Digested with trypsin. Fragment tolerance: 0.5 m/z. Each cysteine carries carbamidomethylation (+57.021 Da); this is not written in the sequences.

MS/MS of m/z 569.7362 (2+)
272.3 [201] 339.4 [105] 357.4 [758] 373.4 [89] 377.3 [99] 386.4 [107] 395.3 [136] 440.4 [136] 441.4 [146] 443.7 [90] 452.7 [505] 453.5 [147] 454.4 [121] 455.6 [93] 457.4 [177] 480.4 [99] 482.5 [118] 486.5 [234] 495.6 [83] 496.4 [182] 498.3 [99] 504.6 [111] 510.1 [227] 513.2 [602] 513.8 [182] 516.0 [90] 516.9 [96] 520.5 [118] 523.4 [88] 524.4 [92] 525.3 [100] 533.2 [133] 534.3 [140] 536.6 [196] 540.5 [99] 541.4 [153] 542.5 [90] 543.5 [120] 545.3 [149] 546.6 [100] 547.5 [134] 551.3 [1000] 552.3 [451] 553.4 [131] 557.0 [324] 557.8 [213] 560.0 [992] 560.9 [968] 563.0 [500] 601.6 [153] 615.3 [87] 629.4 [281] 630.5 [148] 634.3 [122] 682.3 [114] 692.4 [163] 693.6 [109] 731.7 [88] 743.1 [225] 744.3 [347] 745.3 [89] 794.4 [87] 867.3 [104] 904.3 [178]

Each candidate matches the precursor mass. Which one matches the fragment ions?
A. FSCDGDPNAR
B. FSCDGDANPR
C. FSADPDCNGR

B, sequence FSCDGDANPR.

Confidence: 0.90
Peak annotations:
272.3  y2
377.3  b3-H2O
386.4  y3
395.3  b3
452.7  y8(2+)
457.4  y4
496.4  y9(2+)
510.1  b4
629.4  y6
630.5  y6 M+1
682.3  b6
744.3  y7
745.3  y7 M+1
867.3  b8
904.3  y8